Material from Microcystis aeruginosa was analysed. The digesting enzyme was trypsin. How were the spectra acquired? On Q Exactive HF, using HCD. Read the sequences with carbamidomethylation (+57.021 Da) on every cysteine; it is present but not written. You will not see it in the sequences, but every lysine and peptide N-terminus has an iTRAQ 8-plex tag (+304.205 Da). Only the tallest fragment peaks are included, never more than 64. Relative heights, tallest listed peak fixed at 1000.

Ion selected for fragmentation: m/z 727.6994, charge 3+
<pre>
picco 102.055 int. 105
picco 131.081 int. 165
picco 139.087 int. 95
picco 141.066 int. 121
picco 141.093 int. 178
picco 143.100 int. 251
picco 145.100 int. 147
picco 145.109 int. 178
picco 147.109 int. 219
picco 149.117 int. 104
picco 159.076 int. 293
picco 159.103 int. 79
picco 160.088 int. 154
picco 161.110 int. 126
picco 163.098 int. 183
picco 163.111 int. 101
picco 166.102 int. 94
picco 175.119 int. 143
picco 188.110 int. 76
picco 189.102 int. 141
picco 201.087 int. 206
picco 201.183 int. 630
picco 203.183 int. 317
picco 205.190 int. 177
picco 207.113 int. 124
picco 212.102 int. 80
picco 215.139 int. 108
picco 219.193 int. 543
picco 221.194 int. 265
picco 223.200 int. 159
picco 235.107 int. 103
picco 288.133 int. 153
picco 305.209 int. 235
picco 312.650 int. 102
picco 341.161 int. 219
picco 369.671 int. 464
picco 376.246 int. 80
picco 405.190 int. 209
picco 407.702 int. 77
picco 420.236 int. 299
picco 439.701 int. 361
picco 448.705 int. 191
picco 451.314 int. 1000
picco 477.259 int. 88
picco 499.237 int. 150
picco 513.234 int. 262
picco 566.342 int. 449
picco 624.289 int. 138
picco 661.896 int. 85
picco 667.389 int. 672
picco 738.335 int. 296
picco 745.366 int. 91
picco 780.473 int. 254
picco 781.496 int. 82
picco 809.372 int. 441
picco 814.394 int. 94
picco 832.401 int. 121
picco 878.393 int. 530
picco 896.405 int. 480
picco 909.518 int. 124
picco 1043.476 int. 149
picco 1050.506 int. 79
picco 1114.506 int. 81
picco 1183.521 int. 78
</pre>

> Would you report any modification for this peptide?
Affirmative: oxidation on M3.

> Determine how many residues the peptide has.
16 residues.

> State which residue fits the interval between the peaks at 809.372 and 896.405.
The separation is 87.033, consistent with serine (S) at residue mass 87.032.

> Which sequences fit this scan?
DGM(+15.99)GGASFASAELTDK
Probability correct: 99%

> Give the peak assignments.
102.055	E immonium
305.209	intact tag
420.236	b1
451.314	y1
477.259	b2
566.342	y2
624.289	b3
667.389	y3
738.335	b5
780.473	y4
809.372	b6
832.401	b7-CH4SO
878.393	b7-H2O
896.405	b7
909.518	y5
1043.476	b8
1050.506	b9-CH4SO
1114.506	b9
1183.521	b10-H2O

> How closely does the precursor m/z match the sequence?
Since the calculated m/z is 727.7033, the error works out to -5.4 ppm.

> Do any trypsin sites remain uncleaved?
No, none.

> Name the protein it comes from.
Phosphoribosylformylglycinamidine synthase subunit PurL (purL, B0JV28), residues 213 to 228.

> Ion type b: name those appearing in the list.
b1, b2, b3, b5, b6, b7, b8 and b9.